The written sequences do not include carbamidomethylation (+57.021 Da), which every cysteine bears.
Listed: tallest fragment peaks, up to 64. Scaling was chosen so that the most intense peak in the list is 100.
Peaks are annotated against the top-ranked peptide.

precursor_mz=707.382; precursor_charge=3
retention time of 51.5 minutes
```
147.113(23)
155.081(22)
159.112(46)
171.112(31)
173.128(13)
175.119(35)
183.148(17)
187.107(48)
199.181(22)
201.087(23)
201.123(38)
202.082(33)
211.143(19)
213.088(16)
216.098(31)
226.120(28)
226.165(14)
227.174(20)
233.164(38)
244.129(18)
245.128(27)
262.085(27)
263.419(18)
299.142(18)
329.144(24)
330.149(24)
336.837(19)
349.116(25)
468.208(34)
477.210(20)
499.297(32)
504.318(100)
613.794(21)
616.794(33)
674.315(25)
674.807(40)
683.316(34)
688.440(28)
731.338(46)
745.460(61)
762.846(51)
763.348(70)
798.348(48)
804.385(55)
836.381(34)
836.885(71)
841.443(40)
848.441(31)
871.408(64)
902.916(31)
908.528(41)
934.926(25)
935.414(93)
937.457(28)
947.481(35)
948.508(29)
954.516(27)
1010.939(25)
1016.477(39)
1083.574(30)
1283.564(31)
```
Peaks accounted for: y1 = 147.113, b2 = 171.112, y4 = 504.318, y6 = 688.440, y7 = 745.460, b8 = 841.443, b16-H2O²⁺ = 848.441, y8 = 908.528, b9 = 954.516, b10 = 1083.574
Leading candidate: LGLDGKEQIEEYGLAPFIK (0.99)
Share of listed intensity explained: 20% | Precursor neutral mass: 2119.124 Da | Stretches of unproven order: L1-G2, L3-Q8, L14-A15, P16-I18

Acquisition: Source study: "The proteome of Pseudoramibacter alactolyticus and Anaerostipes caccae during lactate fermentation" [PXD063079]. The study's record names Anaerostipes caccae and Pseudoramibacter alactolyticus. Sample details: material: cells; time: mid-exponential phase. Digestion: trypsin. Run on Q Exactive, fragmented with HCD.